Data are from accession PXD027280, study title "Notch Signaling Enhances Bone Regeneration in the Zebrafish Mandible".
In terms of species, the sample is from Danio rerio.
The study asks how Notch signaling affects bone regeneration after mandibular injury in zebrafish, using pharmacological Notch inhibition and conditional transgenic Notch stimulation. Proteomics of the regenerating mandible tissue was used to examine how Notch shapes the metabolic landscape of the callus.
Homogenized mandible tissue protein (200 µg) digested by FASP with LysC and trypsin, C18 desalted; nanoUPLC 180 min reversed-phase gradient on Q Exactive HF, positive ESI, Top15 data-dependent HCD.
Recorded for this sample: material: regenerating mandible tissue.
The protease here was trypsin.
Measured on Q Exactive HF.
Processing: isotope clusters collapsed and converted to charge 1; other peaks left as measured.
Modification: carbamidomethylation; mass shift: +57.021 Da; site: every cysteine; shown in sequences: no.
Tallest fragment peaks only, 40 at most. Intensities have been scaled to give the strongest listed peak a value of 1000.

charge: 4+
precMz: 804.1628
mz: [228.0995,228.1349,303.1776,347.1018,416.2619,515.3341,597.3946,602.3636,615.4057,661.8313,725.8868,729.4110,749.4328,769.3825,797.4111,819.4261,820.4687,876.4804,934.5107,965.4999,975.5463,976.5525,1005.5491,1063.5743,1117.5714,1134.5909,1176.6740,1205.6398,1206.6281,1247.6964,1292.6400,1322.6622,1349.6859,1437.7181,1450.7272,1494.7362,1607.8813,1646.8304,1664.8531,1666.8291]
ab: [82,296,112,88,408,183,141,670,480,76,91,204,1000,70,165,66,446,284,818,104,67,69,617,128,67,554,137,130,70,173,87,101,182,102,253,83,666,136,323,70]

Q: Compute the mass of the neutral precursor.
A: First m/z − 1.00728, then × 4: 3212.622 Da.

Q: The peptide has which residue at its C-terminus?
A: The residue is arginine (R).

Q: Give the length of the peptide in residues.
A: 32 residues long.

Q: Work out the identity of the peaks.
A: y2 +QR (303.1776); y3 +L (416.2619); y4 +V (515.3341); y5 +S (602.3636); y6 +F (749.4328); y7 +A (820.4687); y8 +N (934.5107); y9 +A (1005.5491); y10 +E (1134.5909); y11 +A (1205.6398); y13 +GS (1349.6859); y14 +T (1450.7272); b2 +VQ (228.1349); b12 (1176.6740); b16^2+ (797.4111); b17 +A (1664.8531); y10-NH3 (1117.5714); b17-H2O (1646.8304); internal CEG (347.1018)

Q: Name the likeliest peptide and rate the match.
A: VQGTGSLVHALLACEGAVTGSAEANAFSVLQR [near certain, 99%]